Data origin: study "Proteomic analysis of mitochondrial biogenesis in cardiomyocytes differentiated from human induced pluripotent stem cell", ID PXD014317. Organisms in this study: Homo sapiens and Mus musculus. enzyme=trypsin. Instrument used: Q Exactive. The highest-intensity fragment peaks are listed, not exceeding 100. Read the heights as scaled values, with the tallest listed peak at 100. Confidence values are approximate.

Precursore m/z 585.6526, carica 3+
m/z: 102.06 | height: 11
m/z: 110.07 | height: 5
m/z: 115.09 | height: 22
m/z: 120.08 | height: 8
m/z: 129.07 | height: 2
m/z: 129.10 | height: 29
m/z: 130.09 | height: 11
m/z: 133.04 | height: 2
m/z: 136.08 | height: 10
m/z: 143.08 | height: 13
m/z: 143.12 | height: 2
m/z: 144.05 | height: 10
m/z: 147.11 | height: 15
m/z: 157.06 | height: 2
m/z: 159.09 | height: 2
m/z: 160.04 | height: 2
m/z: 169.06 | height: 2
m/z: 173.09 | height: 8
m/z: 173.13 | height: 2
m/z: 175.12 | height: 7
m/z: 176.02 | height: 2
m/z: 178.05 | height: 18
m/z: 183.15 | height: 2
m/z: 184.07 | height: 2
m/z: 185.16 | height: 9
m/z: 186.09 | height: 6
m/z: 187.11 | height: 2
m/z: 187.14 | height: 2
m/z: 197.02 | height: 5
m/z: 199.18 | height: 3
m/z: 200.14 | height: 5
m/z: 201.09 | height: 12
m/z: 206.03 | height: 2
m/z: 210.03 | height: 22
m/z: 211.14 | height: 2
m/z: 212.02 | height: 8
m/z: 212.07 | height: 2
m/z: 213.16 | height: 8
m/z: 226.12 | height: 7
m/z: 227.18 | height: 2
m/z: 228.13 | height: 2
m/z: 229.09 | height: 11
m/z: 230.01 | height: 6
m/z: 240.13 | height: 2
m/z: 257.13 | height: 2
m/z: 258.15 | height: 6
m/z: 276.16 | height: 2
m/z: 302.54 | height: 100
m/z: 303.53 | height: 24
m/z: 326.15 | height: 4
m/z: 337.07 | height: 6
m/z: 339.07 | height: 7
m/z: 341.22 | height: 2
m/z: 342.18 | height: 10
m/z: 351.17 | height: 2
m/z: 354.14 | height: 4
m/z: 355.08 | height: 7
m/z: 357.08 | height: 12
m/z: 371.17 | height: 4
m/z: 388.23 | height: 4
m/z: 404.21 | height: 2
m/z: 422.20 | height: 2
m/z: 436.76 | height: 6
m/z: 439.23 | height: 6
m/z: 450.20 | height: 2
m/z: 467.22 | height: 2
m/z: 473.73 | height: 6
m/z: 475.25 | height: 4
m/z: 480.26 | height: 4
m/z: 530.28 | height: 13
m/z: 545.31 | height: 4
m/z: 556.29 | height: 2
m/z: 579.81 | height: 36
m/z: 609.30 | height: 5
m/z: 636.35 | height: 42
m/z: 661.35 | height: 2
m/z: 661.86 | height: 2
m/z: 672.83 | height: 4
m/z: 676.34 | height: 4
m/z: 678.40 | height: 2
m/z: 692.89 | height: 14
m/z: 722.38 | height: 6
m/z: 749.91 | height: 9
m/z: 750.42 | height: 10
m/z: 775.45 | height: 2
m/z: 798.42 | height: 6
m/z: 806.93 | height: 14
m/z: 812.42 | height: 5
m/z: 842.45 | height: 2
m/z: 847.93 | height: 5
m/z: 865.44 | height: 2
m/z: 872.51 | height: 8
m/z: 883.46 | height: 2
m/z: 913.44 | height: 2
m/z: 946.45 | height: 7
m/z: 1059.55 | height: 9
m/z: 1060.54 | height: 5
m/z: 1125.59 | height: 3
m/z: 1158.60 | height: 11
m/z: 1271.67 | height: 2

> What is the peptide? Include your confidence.
AANNLIVLGREEAGAEK
Probability: 0.99
Close rivals: none

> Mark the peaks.
y12^2 636.35; y11^2 579.81; y1-18 129.10; a2 115.09; y1 147.11; y15^2 806.93; y13^2 692.89; y10^2 530.28; b2 143.08; imm E 102.06; y1-17 130.09; y11 1158.60; internal NNL 342.18; y14^2 749.91; y10 1059.55; y9 946.45; y9^2 473.73; y2-18 258.15; y15-17^2 798.42; b4-17 354.14; y5 475.25; b4 371.17; y2 276.16; b7-18 678.40; b3 257.13; y16^2 842.45; y4 404.21; b5-17 467.22; internal NLI 341.22

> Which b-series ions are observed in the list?
b2, b3 and b4.